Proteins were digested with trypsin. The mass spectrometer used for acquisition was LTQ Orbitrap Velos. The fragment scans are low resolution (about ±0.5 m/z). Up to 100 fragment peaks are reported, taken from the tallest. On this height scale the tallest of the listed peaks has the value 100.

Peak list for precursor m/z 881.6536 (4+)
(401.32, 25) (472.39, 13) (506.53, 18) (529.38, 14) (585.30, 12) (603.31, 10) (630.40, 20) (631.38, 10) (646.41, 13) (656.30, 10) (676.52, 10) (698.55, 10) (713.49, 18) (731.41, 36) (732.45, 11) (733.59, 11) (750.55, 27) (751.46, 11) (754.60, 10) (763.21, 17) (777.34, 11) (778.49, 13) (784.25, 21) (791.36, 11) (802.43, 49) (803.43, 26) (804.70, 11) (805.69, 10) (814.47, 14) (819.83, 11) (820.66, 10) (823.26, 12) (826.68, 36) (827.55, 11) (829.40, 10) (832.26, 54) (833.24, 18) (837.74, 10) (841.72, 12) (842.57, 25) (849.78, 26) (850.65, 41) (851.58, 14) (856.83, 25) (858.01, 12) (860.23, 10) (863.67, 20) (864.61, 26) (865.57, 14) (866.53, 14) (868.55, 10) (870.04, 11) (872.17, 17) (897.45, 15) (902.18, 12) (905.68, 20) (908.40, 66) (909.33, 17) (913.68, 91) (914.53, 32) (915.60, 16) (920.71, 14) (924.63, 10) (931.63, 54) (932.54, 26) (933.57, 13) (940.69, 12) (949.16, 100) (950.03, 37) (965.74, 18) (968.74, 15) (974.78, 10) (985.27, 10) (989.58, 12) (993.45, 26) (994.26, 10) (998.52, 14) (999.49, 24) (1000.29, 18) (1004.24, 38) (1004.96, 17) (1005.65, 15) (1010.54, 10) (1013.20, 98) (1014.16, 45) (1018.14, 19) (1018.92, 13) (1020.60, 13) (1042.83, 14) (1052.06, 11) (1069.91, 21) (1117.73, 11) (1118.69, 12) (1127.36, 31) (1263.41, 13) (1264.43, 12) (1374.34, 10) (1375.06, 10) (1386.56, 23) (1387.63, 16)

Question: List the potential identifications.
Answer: LDAATMQAPVSDADIQAYYDQHVDQFTQPER
Estimated confidence: high, 99%

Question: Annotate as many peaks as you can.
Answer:
mz,ion
401.32,y3
472.39,b5
529.38,y4
585.30,b6-H2O
603.31,b6
630.40,y5
631.38,y5 13C
731.41,b7
732.45,b7 13C
750.55,b15++ or y12++
777.34,y6
802.43,b8
803.43,b8 13C
814.47,b16++
832.26,y13++
905.68,y7
908.40,y23+++
913.68,y14++
931.63,b18++
949.16,y15++
998.52,b10
1004.24,b19-H2O++ or y16-H2O++
1013.20,y16++ or b19++
1020.60,y8
1127.36,y18++
1374.34,b25++
1386.56,b14
1387.63,b14 13C

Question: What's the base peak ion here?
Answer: m/z 949.16 is identified as y15++, representing the last 15 residues (AYYDQHVDQFTQPER), charge 2+.

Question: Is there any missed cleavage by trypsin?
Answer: Zero.